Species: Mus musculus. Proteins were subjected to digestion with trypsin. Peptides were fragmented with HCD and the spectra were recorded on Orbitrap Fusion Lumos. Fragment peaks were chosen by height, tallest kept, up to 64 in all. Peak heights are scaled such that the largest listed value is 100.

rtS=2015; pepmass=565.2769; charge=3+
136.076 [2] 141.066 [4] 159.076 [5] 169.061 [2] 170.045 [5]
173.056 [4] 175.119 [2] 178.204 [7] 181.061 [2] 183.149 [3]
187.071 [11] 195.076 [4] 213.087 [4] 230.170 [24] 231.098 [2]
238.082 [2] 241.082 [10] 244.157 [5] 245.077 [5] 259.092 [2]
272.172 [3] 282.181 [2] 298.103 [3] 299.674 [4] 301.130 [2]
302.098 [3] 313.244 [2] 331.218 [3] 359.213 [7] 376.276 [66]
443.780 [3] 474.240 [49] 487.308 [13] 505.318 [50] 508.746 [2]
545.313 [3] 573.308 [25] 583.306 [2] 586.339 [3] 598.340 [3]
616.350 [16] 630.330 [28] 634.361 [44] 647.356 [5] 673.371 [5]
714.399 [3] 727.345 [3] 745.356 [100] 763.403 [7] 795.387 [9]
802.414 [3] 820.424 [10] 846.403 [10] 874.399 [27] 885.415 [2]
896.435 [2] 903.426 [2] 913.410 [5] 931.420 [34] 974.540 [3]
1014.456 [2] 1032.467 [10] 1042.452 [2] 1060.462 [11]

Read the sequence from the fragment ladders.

The neutral mass calculated from the precursor m/z 565.2769 and charge 3+ is 1692.809 Da.

Reading the y ions from the C-terminus, with water plus a proton (19.018) as the start:
y1 376.276: +357.258 = K(+229.16)
y2 505.318: +129.042 = E
y3 634.361: +129.043 = E
y4 763.403: +129.042 = E
y5 820.424: +57.021 = G
From the final y ion to the whole peptide (MH+): 873.39 = a gap of unknown composition

b ladder (N-terminus first), start = proton (1.007):
b1 359.213: +358.206 = E with the terminal +229.16
b2 474.240: +115.027 = D
b3 573.308: +99.068 = V
b4 630.330: +57.022 = G
b5 745.356: +115.026 = D
b6 874.399: +129.043 = E
b7 931.420: +57.021 = G
b8 1060.462: +129.042 = E
Mass difference, last b ion to MH+ minus H2O: 615.34 = a gap of unknown composition

Answer: the peptide is [TMT6plex]-EDVGDEGEEEK[TMT6plex], with calculated mass 1692.810 Da.

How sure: 99%
Assigned peaks: 745.356 (b5), 376.276 (y1), 505.318 (y2), 474.240 (b2), 634.361 (y3), 931.420 (b7), 630.330 (b4), 874.399 (b6), 573.308 (b3), 230.170 (whole tag), 616.350 (y3-H2O), 487.308 (y2-H2O), 1060.462 (b8), 187.071 (int EG), 241.082 (int EE-H2O), 820.424 (y5), 846.403 (a6), 1032.467 (a8), 359.213 (b1), 763.403 (y4), 159.076 (int EG-CO), 245.077 (int DE), 913.410 (b7-H2O), 244.157 (y2-H2O++), 173.056 (int GD), 727.345 (b5-H2O), 545.313 (a3), 331.218 (a1), 302.098 (int GDE), 802.414 (y5-H2O), 169.061 (int EG-H2O), 259.092 (int EE), 1042.452 (b8-H2O), 231.098 (int EE-CO), 903.426 (a7)